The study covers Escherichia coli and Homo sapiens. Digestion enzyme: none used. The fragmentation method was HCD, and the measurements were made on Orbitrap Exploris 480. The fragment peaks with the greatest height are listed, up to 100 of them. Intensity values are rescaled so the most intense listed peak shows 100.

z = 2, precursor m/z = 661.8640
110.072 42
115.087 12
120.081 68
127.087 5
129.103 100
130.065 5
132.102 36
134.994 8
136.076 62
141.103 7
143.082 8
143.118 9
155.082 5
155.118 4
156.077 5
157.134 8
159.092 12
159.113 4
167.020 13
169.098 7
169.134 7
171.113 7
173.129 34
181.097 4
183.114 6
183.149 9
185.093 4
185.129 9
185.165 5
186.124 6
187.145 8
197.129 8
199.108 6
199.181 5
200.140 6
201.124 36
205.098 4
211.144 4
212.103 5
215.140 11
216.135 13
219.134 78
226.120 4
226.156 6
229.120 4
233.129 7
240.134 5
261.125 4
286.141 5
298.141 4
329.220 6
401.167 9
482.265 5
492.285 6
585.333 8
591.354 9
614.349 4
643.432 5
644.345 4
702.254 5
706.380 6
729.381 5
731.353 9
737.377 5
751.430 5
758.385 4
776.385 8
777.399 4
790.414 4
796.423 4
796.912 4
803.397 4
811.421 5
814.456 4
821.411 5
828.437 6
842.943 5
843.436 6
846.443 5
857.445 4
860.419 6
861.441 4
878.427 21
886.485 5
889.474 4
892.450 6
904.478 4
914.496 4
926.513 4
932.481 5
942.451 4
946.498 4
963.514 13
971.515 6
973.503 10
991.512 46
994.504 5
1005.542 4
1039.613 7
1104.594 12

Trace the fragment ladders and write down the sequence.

Precursor (2+) at m/z 661.8640: neutral mass 1321.713 Da.

y ions in order from the C-terminus, measured from water plus a proton (19.018):
y1 132.102: +113.084 = L/I
y2 219.134: +87.032 = S
y ion 994.504: +775.370 = a stretch of undetermined residues
The whole peptide (MH+) lies 328.22 above the last y ion, matching a stretch of undetermined residues

The b-ion series, read from the N-terminus, with a start of 1.007 (one proton):
b2 216.135: +215.128 = a gap, perhaps K + S
b3 329.220: +113.085 = L/I
b4 492.285: +163.065 = Y
b5 591.354: +99.069 = V
b6 706.380: +115.026 = D
b7 821.411: +115.031 = D
b8 878.427: +57.016 = G
b9 991.512: +113.085 = L/I
b10 1104.594: +113.082 = L/I
Step from the last b ion to MH+ less water: 200.12 = a gap, perhaps L/I + S, or T + V

That gives <gap 215.128>LYVDDGLLSL; these steps do not settle the rest. I and L are not distinguished.

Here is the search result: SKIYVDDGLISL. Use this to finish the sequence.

215.128: SK, 215.127 by calculation
Whole peptide: calculated 1321.713 Da, measured 1321.713.

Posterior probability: 0.99
Assigned peaks: y(1) at 132.102, immonium Y at 136.076, b(2)-NH3 at 199.108, y(2)-H2O at 201.124, b(2) at 216.135, y(2) at 219.134, internal DGL at 286.141, b(3) at 329.220, internal DDGL at 401.167, b(4) at 492.285, b(5) at 591.354, b(6) at 706.380, b(7)-H2O at 803.397, b(7) at 821.411, b(8)-H2O at 860.419, b(8) at 878.427, a(9) at 963.514, b(9)-H2O at 973.503, b(9) at 991.512, y(9) at 994.504, b(10) at 1104.594